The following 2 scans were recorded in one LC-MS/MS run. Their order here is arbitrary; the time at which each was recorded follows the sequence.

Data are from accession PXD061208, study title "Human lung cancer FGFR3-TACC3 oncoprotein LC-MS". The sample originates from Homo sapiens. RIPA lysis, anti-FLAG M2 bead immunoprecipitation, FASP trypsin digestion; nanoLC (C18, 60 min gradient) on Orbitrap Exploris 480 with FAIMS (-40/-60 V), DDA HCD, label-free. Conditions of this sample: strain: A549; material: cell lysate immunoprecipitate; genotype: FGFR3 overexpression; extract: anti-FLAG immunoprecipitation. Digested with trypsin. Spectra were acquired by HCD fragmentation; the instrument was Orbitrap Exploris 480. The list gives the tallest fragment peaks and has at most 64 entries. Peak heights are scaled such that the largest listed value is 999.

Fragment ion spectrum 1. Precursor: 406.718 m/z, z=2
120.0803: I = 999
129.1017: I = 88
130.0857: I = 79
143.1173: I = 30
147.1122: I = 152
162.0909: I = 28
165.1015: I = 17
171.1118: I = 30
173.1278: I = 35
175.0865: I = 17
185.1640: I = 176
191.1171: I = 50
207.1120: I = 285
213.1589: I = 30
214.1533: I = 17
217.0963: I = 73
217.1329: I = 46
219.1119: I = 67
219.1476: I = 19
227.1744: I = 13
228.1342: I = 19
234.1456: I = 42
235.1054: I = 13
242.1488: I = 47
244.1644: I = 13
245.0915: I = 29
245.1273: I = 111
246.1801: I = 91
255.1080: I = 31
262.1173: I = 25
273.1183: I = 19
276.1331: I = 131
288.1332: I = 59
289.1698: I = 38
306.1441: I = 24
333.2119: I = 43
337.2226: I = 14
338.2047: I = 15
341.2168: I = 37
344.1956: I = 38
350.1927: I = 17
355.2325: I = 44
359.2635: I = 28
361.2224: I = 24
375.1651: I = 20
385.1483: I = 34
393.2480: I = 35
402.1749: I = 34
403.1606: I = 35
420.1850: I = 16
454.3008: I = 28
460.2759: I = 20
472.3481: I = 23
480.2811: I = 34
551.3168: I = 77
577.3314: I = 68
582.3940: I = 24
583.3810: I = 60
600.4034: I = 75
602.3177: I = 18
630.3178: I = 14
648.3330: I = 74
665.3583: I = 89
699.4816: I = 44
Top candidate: FNGTFVK
Probability: 98%
Peak assignments: immonium F = 120.0803; y1-H2O+ = 129.1017; y1-NH3+ = 130.0857; y1+ = 147.1122; b2-NH3+ = 245.0915; y2+ = 246.1801; internal NGT-H2O = 255.1080; b2+ = 262.1173; internal NGT = 273.1183; internal GTF-H2O = 288.1332; internal GTF = 306.1441; y3+ = 393.2480; b4-H2O+ = 402.1749; b4-NH3+ = 403.1606; b4+ = 420.1850; y5+ = 551.3168; y6-NH3+ = 648.3330; y6+ = 665.3583
Eluted at 34.1 min

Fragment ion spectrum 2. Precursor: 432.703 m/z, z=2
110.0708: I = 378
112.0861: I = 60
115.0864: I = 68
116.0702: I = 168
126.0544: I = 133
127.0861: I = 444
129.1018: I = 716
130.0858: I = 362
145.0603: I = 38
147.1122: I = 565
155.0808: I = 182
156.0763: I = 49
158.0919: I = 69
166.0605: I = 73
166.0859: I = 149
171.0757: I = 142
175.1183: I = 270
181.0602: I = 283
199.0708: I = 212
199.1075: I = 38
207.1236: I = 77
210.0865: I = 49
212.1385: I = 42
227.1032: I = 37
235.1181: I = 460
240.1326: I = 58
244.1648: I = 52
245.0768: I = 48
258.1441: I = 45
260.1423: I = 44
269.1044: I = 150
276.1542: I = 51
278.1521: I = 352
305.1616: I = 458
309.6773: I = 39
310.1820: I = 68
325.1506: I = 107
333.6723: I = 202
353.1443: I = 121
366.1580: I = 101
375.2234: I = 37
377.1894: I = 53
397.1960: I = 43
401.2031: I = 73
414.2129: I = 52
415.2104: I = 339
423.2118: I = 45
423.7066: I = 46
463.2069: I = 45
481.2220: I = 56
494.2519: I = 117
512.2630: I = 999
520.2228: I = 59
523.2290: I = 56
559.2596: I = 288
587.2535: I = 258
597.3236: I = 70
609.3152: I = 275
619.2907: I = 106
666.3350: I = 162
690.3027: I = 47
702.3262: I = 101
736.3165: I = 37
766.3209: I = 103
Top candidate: [Glu->pyro-Glu]-ESGPPHMK
Probability: 90%
Peak assignments: immonium H = 110.0708; internal GP-CO = 127.0861; y1-H2O+ = 129.1018; y1-NH3+ = 130.0858; internal SG = 145.0603; y1+ = 147.1122; internal GP = 155.0808; a2+ = 171.0757; b2-H2O+ = 181.0602; b2+ = 199.0708; internal PH-CO = 207.1236; internal PH = 235.1181; y2-H2O+ = 260.1423; internal HM = 269.1044; y2+ = 278.1521; y5++ = 305.1616; a4+ = 325.1506; y6++ = 333.6723; b4+ = 353.1443; internal PHM = 366.1580; y7++ = 377.1894; y3+ = 415.2104; internal PPHM = 463.2069; y4-H2O+ = 494.2519; y4+ = 512.2630; a6+ = 559.2596; b6+ = 587.2535; y5+ = 609.3152; y6+ = 666.3350
Eluted at 12.7 min